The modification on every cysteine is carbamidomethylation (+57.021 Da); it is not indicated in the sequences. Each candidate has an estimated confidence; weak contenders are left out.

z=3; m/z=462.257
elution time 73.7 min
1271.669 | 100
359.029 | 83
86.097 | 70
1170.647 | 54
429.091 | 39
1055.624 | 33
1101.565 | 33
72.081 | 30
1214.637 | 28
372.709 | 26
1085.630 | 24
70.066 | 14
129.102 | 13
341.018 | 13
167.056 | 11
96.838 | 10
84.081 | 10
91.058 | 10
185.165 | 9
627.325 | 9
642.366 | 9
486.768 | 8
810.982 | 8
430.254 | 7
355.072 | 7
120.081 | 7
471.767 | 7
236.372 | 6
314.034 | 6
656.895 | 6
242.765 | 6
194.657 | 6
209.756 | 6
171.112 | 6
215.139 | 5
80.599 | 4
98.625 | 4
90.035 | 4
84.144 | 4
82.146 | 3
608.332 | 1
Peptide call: LGLEIDGERVQR
Probability: 90%
Elemental formula: C58H101N19O20; Calculated monoisotopic mass: 1383.7470 Da; Intensity explained: 42%; Cleavages seen: 5 of 11; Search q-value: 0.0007; Measured neutral mass: 1383.749 Da; Residues whose order the peaks leave open: I5-D6, G7-R12
Interpreted peaks: 72.081 imm. V, 86.097 imm. L/I, 171.112 b2, 372.709 y6++, 486.768 y8++, 627.325 y11-H2O++, 1101.565 y9, 1214.637 y10, 1271.669 y11

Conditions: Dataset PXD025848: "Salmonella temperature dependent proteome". Material from Salmonella enterica subsp. enterica serovar Typhimurium str. 14028S was analysed. Recorded for this sample: strain: 14028s (NCTC 12023); genotype: wild type; material: whole cell lysate; treatment: growth temperature 20 °C; medium: LB medium. The digesting enzyme was trypsin. The measurements were made on Q Exactive.